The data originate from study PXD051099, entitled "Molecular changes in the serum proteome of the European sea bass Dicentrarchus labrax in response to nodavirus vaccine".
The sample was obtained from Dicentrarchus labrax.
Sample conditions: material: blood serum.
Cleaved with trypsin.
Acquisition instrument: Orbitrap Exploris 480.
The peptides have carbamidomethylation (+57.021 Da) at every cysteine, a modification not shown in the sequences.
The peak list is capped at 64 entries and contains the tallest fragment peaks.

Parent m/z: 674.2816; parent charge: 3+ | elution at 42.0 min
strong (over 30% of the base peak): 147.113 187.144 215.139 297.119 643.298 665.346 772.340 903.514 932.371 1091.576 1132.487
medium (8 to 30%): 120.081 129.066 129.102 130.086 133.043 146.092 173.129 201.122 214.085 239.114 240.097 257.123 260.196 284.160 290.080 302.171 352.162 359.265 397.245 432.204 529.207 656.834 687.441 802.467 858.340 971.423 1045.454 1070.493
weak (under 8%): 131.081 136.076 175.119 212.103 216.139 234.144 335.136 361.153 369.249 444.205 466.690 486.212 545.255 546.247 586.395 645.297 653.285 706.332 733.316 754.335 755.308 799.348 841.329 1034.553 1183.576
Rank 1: FM(ox)EHFYCFHGHMFSK
Conf.: 90%
PTMs: oxidation on M2
Precursor mass error: +0.5 ppm
Intensity explained: 16%
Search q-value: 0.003
Measured neutral mass: 2019.823 Da
Assignments:
1132.487 → y9-H2O
147.113 → y1
129.102 → y1-H2O
130.086 → y1-NH3
120.081 → Imm-F
133.043 → Imm-C(cam)
706.332 → y6
136.076 → Imm-Y
234.144 → y2
799.348 → y12^2
755.308 → b11^2
Apparently also in the isolation window: TLSLCEPNPCR (2+, m/z 673.81): y1 175.119, b2 215.139, b3 302.171, y3 432.204, y4 546.247, y5 643.298, y6 772.340, y7 932.371, y8 1045.454